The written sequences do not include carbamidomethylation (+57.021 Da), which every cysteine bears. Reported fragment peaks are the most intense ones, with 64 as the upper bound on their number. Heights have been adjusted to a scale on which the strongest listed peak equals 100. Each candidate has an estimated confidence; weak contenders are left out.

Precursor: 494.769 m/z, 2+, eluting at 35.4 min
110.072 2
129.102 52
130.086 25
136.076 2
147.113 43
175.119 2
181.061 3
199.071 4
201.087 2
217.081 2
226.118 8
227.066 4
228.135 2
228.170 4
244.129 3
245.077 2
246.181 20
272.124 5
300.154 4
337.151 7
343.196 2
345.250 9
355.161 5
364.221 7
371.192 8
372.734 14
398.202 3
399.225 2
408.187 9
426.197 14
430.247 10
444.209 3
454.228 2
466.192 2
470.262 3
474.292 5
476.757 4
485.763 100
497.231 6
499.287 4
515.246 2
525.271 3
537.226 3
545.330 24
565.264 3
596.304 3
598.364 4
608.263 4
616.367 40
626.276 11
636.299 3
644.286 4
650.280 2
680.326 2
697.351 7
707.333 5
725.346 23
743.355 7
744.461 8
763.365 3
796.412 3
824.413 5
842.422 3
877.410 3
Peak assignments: 147.113 is y1 +K; 246.181 is y2 +V; 345.250 is y3 +V; 474.292 is y4 +E; 545.330 is y5 +A; 616.367 is y6 +A; 744.461 is y7 +K; 372.734 is y7++; 430.247 is y8++ +D; 245.077 is b2 +ED; 444.209 is b4 +KA; 515.246 is b5 +A; 644.286 is b6 +E; 743.355 is b7 +V; 842.422 is b8 +V; 129.102 is y1-H2O; 130.086 is y1-NH3; 228.170 is y2-H2O; 364.221 is y7-NH3++; 227.066 is b2-H2O; 355.161 is b3-H2O; 426.197 is b4-H2O; 497.231 is b5-H2O; 626.276 is b6-H2O; 725.346 is b7-H2O; 824.413 is b8-H2O; 217.081 is a2; 485.763 is precursor-H2O++; 201.087 is int. AE; 244.129 is int. DK; 272.124 is int. AAE; 300.154 is int. AEV; 371.192 is int. AAEV; 399.225 is int. AEVV
Call: EDKAAEVVK, very high
Mods: none
Chemical formula: C42H73N11O16
Calculated monoisotopic mass: 987.5237 Da
Protein: Structural maintenance of chromosomes protein 4 (SMC4, Q9NTJ3)
Location: 966-974
Organism: Homo sapiens
Observed mass: 987.523 Da

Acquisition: Organism(s): Homo sapiens. These are HCD spectra.